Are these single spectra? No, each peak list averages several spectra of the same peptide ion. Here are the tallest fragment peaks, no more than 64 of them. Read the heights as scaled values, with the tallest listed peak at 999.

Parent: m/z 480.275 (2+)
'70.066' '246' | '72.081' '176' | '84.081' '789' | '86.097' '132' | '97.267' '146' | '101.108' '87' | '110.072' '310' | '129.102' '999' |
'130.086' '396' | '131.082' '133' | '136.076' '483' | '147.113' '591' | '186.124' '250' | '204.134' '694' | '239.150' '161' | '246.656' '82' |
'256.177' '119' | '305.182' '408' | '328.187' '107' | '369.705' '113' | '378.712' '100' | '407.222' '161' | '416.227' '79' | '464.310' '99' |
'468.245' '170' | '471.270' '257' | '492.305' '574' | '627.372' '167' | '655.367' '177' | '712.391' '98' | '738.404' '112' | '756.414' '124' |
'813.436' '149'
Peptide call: VRVHYTGK, probability 0.99
Calculated monoisotopic mass: 958.5348 Da
Matched intensity: 90%
Cleavages seen: 5 of 7
Protein match: FKBP-type 22 kDa peptidyl-prolyl cis-trans isomerase (fklB, P0A9L3)
Organism: Escherichia coli
Residues the ladder does not order: V1-R2, V3-H4
Explained peaks:
- 72.081: imm. V
- 84.081: imm. K-17
- 101.108: imm. K
- 110.072: imm. H
- 129.102: y1-18
- 130.086: y1-17
- 136.076: imm. Y
- 147.113: y1
- 186.124: y2-18
- 204.134: y2
- 239.150: b2-17
- 246.656: b4^2
- 256.177: b2
- 305.182: y3
- 328.187: b5^2
- 369.705: b6-18^2
- 378.712: b6^2
- 407.222: b7^2
- 464.310: a4
- 468.245: y4
- 471.270: parent-18^2
- 492.305: b4
- 627.372: a5
- 655.367: b5
- 738.404: b6-18
- 756.414: b6
- 813.436: b7

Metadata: The sample was taken from Escherichia coli. Precursor fragmentation: HCD.